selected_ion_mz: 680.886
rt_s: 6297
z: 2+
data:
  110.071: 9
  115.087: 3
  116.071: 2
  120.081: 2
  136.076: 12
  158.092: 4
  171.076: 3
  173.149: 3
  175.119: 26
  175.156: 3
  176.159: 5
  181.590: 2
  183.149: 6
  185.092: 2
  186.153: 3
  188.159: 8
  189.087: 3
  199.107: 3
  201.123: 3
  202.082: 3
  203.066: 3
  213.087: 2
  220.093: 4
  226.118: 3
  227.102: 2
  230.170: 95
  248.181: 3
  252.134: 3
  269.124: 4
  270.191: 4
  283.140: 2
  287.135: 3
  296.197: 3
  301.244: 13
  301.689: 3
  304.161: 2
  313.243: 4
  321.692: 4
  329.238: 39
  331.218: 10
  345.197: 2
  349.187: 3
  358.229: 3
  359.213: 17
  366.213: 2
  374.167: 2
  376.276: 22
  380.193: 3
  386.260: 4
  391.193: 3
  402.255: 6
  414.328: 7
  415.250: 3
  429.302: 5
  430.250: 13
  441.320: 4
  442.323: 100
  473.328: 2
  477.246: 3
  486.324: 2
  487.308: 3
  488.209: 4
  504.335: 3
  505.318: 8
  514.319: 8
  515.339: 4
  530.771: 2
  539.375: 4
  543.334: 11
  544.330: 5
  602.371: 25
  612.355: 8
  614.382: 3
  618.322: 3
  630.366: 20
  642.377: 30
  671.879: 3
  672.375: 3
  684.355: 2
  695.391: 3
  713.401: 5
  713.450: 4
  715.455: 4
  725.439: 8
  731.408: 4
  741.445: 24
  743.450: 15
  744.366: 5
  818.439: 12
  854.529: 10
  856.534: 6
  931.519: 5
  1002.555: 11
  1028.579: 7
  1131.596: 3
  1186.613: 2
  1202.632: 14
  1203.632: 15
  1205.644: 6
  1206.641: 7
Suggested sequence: (+229.16)-EAISLLNSER
Conf.: 0.99
Mods: a TMT 6/10/11-plex tag on the N-terminus; Elemental formula: C55[13C]4H102N15[15N]O20; Monoisotopic mass: 1359.7561 Da; Intensity explained: 39%; Backbone bonds with an ion: 9 of 9; Stretches of unproven order: none
Peak identities:
y1: 175.119
y2: 304.161
y3: 391.193
y5: 618.322
y6: 731.408
y7: 818.439
y8: 931.519
y9: 1002.555
b1: 359.213
b2: 430.250
b3: 543.334
b4: 630.366
b5: 743.450
b6: 856.534
y1-NH3: 158.092
y2-NH3: 287.135
y3-NH3: 374.167
y4-NH3: 488.209
b4-H2O: 612.355
b5-H2O: 725.439
a1: 331.218
a2: 402.255
a3: 515.339
a4: 602.371
a5: 715.455
p-H2O++: 671.879
p-NH3++: 672.375
tag ion: 230.170

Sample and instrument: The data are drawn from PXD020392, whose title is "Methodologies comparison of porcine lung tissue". The sample material stems from Sus scrofa domesticus. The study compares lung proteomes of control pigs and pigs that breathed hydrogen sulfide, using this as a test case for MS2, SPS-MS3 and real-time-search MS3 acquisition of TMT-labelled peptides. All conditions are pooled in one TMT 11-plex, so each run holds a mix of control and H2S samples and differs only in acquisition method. Recorded for this sample: material: lung tissue; tmt mix: control and hydrogen sulfide inhalation lung samples; fraction: fraction 4. Proteolytic enzyme: trypsin. The instrument was Orbitrap Fusion Lumos, and the fragmentation method was HCD.